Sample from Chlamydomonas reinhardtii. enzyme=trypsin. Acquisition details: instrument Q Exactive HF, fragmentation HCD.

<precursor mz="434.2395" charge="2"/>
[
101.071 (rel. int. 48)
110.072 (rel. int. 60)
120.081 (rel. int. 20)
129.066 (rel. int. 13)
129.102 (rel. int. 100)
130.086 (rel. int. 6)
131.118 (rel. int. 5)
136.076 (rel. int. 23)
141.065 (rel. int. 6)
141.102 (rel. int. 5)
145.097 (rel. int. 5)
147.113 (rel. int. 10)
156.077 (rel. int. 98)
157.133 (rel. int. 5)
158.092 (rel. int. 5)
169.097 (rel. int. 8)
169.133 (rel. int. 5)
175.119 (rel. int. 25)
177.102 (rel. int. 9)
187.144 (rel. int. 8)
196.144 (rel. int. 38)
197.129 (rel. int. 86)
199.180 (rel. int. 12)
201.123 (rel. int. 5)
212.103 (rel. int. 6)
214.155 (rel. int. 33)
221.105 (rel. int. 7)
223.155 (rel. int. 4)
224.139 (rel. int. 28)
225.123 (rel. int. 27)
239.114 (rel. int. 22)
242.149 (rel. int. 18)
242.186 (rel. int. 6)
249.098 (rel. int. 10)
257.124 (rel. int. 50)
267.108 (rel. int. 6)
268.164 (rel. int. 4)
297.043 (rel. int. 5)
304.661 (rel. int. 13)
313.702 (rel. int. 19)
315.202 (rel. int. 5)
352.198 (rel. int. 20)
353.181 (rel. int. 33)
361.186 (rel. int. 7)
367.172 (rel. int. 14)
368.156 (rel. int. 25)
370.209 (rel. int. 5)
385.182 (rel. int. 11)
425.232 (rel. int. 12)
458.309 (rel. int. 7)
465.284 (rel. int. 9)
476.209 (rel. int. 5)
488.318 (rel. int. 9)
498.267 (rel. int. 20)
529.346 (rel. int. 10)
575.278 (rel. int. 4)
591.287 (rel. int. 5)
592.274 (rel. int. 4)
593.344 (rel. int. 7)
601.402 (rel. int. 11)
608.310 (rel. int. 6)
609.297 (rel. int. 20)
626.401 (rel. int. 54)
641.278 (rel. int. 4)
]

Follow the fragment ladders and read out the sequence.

The precursor appears at m/z 434.2395 with charge 2+; its neutral mass is 866.464 Da.

The y ions, taken from the C-terminus, build up from water plus a proton (19.018):
y1 156.077: +137.059 = H
y2 257.124: +101.047 = T
y3 385.182: +128.058 = Q
y4 498.267: +113.085 = L/I
MH+ minus the last y ion: 369.20 = a gap, not read here

We read the b series from the N-terminus, starting from a proton (1.007):
b2 242.149: +241.142 = tentatively L/I + Q, order unknown
b3 370.209: +128.060 = Q

What the steps support is [241.142]QLQTH; they leave the rest open. Leu and Ile weigh the same, so both are written L.

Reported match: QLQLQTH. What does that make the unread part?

- QL: calculated 241.143, observed 241.142
The peptide's calculated mass is 866.461 Da.

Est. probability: 0.99
Matched peaks:
a1 101.07
immonium H 110.07
y1 156.08
a2 214.16
b2-18 224.14
b2-17 225.12
y2-18 239.11
b2 242.15
y2 257.12
y5-18(2+) 304.66
b3-18 352.20
b3-17 353.18
y3-18 367.17
y3-17 368.16
b3 370.21
y3 385.18
parent-18(2+) 425.23
b4-18 465.28
y4 498.27
b5-18 593.34
y5-18 608.31
y5-17 609.30